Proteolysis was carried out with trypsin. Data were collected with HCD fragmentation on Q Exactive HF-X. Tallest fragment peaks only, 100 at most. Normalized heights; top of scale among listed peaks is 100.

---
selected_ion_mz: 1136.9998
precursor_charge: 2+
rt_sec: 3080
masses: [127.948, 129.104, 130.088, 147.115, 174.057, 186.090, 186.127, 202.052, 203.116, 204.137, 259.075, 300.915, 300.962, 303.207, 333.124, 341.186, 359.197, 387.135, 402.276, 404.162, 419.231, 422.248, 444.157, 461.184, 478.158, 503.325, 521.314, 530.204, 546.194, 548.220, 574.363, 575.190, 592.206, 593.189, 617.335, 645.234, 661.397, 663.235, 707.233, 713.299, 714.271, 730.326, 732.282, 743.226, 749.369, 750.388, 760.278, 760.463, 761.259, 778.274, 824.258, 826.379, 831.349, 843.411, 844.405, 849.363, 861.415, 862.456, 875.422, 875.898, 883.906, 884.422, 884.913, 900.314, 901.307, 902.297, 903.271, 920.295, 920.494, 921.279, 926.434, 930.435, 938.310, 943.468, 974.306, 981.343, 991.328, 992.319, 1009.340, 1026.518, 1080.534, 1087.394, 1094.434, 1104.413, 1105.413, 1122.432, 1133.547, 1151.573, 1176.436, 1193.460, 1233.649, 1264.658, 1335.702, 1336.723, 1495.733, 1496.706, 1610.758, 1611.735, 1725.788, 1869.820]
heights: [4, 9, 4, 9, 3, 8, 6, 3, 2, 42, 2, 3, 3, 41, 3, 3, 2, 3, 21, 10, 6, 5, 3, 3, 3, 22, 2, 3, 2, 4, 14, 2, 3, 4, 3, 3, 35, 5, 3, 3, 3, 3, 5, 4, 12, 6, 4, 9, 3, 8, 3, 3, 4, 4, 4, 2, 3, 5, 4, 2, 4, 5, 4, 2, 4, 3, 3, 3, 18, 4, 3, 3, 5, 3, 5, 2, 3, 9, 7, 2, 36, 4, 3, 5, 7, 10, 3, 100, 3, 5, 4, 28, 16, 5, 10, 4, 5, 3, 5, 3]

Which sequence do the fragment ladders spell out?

The neutral mass of the precursor (m/z 1136.9998, 2+) is 2271.985 Da.

y-ion series, C-terminus onward, starting at 19.018 (water plus a proton):
y1 147.115: +128.097 = K
y2 204.137: +57.022 = G
y3 303.207: +99.070 = V
y4 402.276: +99.069 = V
y5 503.325: +101.049 = T
y6 574.363: +71.038 = A
y7 661.397: +87.034 = S
y8 760.463: +99.066 = V
y9 920.494: +160.031 = C(+57.02)
y10 1080.534: +160.040 = C(+57.02)
y11 1151.573: +71.039 = A
y12 1264.658: +113.085 = L/I
y13 1335.702: +71.044 = A
y14 1495.733: +160.031 = C(+57.02)
y15 1610.758: +115.025 = D
y16 1725.788: +115.030 = D
MH+ exceeds the last y ion by 547.20, corresponding to unidentified residues

b fragments, read from the N-terminus, starting with one proton (1.007):
b2 186.090: +185.083 = a gap consistent with A + N, or G + Q
b? 404.162: +218.072 = a gap consistent with A + M(+15.99), or M + S
b? 461.184: +57.022 = G
b? 548.220: +87.036 = S
b? 778.274: +230.054 = a gap consistent with D + D
b? 938.310: +160.036 = C(+57.02)
b? 1009.340: +71.030 = A
b? 1122.432: +113.092 = L/I
b? 1193.460: +71.028 = A

From these steps alone: [gap 185.083][gap 218.072]GSDDC[Carbamidomethyl]ALAC[Carbamidomethyl]C[Carbamidomethyl]VSATVVGK. Any L could be I.

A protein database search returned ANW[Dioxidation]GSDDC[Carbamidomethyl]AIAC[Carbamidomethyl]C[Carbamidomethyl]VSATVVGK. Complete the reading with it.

185.083 Da is AN, whose residues add up to 185.080.
218.072 Da is W[Dioxidation], whose residues add up to 218.069.
The peptide's calculated mass is 2271.956 Da.

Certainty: 90%
Peak identities: y1-H2O 129.104 | y1-NH3 130.088 | y1 147.115 | b2 186.090 | y2-H2O 186.127 | y2 204.137 | y3 303.207 | internal NW[Dioxidation] 333.124 | internal VSAT 359.197 | b3-NH3 387.135 | y4 402.276 | b3 404.162 | b4-NH3 444.157 | b4 461.184 | y5 503.325 | b5-H2O 530.204 | b5 548.220 | y6 574.363 | b6-H2O 645.234 | y7 661.397 | y8 760.463 | b7 778.274 | b8-H2O 920.295 | y9 920.494 | b8-NH3 921.279 | b8 938.310 | b9-H2O 991.328 | b9-NH3 992.319 | b9 1009.340 | y10 1080.534 | a10 1094.434 | b10-H2O 1104.413 | b10-NH3 1105.413 | b10 1122.432 | y11 1151.573 | b11-NH3 1176.436 | b11 1193.460 | y12 1264.658 | y13 1335.702 | y14 1495.733 | y15 1610.758 | y16 1725.788